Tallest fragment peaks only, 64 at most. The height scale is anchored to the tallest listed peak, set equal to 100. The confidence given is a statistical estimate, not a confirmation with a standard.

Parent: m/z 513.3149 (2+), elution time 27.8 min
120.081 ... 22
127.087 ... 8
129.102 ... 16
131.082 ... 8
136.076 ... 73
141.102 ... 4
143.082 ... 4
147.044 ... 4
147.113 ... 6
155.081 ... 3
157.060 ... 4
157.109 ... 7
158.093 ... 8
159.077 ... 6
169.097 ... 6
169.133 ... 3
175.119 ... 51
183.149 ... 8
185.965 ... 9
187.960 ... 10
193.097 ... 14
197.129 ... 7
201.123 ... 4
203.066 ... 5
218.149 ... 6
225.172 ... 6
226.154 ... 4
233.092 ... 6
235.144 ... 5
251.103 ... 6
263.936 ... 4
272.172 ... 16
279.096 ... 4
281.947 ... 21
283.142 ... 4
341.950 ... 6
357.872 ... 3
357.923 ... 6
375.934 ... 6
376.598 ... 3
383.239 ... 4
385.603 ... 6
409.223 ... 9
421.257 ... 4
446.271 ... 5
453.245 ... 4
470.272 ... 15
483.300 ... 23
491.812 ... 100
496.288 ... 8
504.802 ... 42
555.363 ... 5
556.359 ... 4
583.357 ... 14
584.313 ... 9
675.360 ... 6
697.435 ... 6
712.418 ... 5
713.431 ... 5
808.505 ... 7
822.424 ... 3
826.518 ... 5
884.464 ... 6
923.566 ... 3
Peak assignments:
ion	m/z
y1	175.12
y4	556.36
b4	470.27
b5	583.36
y1-H2O	157.11
y1-NH3	158.09
b4-NH3	453.25
a5	555.36
parent-NH3++	504.80
Sequences that fit:
  RLAEIPK(carb)R 40%

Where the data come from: Digestion enzyme: trypsin.